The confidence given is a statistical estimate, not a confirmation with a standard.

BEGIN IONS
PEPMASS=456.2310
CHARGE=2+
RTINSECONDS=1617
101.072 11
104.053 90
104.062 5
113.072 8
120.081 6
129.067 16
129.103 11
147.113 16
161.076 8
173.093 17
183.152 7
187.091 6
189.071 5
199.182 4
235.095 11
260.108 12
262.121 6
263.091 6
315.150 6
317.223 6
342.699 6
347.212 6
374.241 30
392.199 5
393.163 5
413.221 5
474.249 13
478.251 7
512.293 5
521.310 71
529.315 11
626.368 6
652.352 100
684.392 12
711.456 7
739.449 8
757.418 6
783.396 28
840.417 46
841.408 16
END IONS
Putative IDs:
1. AGMMFGGIK | near certain, 99%
Modified residues: none
Monoisotopic mass: 910.4405 Da
Error: +7.6 ppm
Share of listed intensity explained: 75%
Bond coverage: 7 of 8
Peak assignments: 652.352: y6+; 104.053: imm(M); 521.310: y5+; 840.417: y8+; 374.241: y4+; 783.396: y7+; 147.113: y1+; 129.067: b2+; 260.108: b3+; 101.072: a2+; 235.095: internal MM-CO; 129.103: y1-H2O+; 161.076: internal GM-CO; 262.121: internal FGG; 317.223: y3+; 263.091: internal MM; 120.081: imm(F); 393.163: internal MFGG; 392.199: y7++; 189.071: internal GM

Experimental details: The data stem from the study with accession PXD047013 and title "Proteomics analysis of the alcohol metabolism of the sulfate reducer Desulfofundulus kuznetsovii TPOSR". Source species: Desulfofundulus sp. TPOSR. The sample: strain: TPOSR (DSM 110707); genome: GCF_011393055.1; material: cells; treatment: methanol (20 mM) as electron donor; time: mid-exponential phase. Proteins were cut into peptides with trypsin. Fragmentation: HCD; instrument: Orbitrap Exploris 480.